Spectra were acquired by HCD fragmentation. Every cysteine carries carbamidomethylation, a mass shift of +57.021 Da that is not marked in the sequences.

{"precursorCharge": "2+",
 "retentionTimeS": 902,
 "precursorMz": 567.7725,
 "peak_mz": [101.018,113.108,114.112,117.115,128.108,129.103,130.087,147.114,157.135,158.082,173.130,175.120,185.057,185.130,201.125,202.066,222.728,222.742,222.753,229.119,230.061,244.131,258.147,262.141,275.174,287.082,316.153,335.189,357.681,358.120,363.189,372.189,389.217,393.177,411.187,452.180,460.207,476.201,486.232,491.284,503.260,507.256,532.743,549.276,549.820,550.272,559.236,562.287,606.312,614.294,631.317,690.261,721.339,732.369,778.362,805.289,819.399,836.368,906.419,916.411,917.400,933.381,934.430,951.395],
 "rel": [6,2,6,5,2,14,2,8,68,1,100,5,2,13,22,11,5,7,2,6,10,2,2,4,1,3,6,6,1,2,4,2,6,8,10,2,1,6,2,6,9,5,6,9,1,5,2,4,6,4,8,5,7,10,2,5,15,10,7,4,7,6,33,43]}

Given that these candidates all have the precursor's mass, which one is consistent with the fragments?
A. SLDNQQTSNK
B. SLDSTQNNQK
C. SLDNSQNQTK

Answer: B (SLDSTQNNQK).

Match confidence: firm
Peak assignments: [(129.103, "y_1-H2O"), (130.087, "y_1-NH3"), (147.114, "y_1"), (173.130, "a_2"), (201.125, "b_2"), (229.119, "LD internal"), (258.147, "y_2-NH3"), (275.174, "y_2"), (316.153, "b_3"), (357.681, "y_6-H2O^2"), (372.189, "y_3-NH3"), (389.217, "y_3"), (486.232, "y_4-NH3"), (503.260, "y_4"), (614.294, "y_5-NH3"), (631.317, "y_5"), (732.369, "y_6"), (819.399, "y_7"), (916.411, "y_8-H2O"), (917.400, "y_8-NH3"), (934.430, "y_8")]